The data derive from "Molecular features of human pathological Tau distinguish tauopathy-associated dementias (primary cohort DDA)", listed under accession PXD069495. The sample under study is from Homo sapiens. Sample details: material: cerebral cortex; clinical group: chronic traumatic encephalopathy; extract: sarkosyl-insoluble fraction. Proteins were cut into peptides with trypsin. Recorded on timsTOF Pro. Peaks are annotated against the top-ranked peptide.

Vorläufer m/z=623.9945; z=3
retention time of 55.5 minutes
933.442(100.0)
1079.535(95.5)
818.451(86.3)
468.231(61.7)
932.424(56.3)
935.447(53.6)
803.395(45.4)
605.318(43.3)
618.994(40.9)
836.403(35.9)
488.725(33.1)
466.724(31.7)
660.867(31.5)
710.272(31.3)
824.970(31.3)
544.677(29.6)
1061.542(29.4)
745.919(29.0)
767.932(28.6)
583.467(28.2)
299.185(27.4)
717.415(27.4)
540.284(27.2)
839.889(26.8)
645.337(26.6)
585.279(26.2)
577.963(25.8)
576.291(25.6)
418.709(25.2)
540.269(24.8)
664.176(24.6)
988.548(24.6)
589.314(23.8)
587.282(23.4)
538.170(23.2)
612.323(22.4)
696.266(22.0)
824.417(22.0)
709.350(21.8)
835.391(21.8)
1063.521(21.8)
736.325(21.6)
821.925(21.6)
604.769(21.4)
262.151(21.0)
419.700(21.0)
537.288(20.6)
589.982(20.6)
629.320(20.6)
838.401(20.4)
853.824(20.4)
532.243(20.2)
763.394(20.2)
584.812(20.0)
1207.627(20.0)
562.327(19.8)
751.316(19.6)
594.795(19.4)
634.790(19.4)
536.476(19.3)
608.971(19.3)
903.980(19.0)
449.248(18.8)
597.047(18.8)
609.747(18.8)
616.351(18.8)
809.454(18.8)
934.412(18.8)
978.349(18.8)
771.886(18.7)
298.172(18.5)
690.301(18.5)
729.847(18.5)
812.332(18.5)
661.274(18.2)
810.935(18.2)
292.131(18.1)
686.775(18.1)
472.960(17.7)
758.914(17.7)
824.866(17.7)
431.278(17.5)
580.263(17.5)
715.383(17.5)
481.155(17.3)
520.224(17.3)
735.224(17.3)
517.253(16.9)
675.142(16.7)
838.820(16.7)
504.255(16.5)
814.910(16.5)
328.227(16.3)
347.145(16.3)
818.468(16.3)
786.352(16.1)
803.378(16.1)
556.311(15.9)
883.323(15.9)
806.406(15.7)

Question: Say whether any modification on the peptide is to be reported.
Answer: Yes, specifically oxidation on M2.

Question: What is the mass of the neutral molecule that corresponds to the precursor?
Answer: M = (m/z − 1.00728) × 3 = 1868.962 Da.

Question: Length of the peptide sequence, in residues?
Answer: The peptide has 17 residues.

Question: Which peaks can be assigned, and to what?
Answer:
- y5, 562.327
- y7, 824.417
- y10, 1079.535
- y10++, 540.269
- y11, 1207.627
- y12++, 660.867
- y13++, 717.415
- y14++, 767.932
- y15++, 818.451
- y7-H2O, 806.406
- y10-H2O, 1061.542
- y14-H2O++, 758.914
- y15-H2O++, 809.454
- b5-H2O, 532.243
- b6-H2O, 645.337

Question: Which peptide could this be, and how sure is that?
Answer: SM[+15.9949]TTILKPSADFLTSNK (prob. 0.99)

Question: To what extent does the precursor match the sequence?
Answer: The m/z calculates to 623.9924, so the error is +3.4 ppm.

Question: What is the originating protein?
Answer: Dedicator of cytokinesis protein 9 (DOCK9, Q9BZ29), residues 939 to 955.